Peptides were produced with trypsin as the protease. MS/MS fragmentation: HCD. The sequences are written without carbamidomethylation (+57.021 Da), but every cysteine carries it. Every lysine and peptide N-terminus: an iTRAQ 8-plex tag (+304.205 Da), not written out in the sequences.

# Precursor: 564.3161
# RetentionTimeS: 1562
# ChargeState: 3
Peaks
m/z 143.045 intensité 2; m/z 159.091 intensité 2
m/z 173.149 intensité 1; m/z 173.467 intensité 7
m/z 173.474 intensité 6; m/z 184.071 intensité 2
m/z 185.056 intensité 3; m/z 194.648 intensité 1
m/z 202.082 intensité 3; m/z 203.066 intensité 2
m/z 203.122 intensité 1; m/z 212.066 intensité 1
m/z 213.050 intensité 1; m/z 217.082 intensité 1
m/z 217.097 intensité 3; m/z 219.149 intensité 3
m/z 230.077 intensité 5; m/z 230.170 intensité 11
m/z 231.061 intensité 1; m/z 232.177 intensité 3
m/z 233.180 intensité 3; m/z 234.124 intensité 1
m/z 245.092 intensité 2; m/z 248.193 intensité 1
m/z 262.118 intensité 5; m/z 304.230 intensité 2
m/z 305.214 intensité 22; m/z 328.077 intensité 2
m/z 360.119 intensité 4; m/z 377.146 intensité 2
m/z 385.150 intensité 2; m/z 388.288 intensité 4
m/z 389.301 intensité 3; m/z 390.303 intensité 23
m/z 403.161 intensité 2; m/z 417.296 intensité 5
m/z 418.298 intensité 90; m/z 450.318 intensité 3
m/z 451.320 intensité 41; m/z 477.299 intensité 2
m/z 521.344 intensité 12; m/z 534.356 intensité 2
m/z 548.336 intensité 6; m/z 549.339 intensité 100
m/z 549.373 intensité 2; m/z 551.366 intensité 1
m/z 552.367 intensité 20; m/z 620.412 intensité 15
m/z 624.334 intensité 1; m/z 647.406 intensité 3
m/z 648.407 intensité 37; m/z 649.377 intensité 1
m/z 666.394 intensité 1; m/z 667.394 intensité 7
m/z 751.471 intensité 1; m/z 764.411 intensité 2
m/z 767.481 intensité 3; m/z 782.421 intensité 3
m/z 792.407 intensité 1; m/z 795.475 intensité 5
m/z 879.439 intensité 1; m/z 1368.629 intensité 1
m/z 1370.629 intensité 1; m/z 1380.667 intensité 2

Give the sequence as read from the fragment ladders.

A precursor at m/z 564.3161 with charge 3+ means a neutral mass of 1689.926 Da.

y series, read from the C-terminus, starting from water plus a proton (19.018):
y1 451.320: +432.302 = K(+304.21)
y2 552.367: +101.047 = T
y3 667.394: +115.027 = D
y4 782.421: +115.027 = D
End of the y ladder to MH+: 908.51 = a stretch that the mass alone does not identify

The b ladder begins at 1.007 (a proton) and is read from the N-terminus:
b1 418.298: +417.291 = L/I with the terminal +304.21
b2 549.339: +131.041 = M
b3 648.407: +99.068 = V
b4 795.475: +147.068 = F

Between the cleavages of b 795.475 and y 782.421, by the precursor mass: 114.05 = N

Sequence matched: LMVFNDDTK (theoretical mass 1689.922 Da). Caveat: nothing in these steps tells L from I.

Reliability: 99%
Labelled peaks: 451.320: y1+, 552.367: y2+, 667.394: y3+, 782.421: y4+, 418.298: b1+, 549.339: b2+, 648.407: b3+, 795.475: b4+, 534.356: y2-H2O+, 649.377: y3-H2O+, 764.411: y4-H2O+, 879.439: y5-NH3+, 390.303: a1+, 521.344: a2+, 620.412: a3+, 767.481: a4+, 202.082: ND-CO internal, 203.066: DD-CO internal, 217.082: DT internal, 230.077: ND internal, 231.061: DD internal, 234.124: FN-CO internal, 262.118: FN internal, 377.146: FND internal, 305.214: intact tag